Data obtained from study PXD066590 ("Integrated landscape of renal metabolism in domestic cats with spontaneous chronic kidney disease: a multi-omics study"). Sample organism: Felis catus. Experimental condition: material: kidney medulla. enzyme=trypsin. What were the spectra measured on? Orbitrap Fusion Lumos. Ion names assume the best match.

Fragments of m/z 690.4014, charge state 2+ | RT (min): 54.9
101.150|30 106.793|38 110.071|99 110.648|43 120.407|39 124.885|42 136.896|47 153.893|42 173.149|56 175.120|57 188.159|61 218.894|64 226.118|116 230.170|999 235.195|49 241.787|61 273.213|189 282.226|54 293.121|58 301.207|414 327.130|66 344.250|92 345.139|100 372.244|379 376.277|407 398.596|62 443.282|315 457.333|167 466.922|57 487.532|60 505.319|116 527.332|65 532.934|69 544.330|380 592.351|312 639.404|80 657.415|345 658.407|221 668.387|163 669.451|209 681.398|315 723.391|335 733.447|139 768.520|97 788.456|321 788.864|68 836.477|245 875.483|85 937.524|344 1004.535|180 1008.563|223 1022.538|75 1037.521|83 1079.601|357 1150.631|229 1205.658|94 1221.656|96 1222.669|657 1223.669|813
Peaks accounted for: 376.28 -> y1, 505.32 -> y2, 592.35 -> y3, 723.39 -> y4, 836.48 -> y5, 937.52 -> y6, 1008.56 -> y7, 1079.60 -> y8, 301.21 -> b1, 372.24 -> b2, 443.28 -> b3, 544.33 -> b4, 657.42 -> b5, 788.46 -> b6, 875.48 -> b7, 1004.54 -> b8, 639.40 -> b5-18, 273.21 -> a1, 344.25 -> a2, 681.40 -> precursor-18^2+, 230.17 -> whole tag
Top hit: [TMT6plex]-AAATLMSEK[TMT6plex]
Certainty: very strong
Molecular formula: C54[13C]8H108N12[15N]2O18S
Monoisotopic mass: 1378.7896 Da
Error: -1.0 ppm
Intensity explained: 59%
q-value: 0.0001
Source protein: Anion exchange protein (SLC4A1, A0ABI7ZBZ1)
Position in protein: 328-336
Species: Felis catus
Precursor neutral mass: 1378.788 Da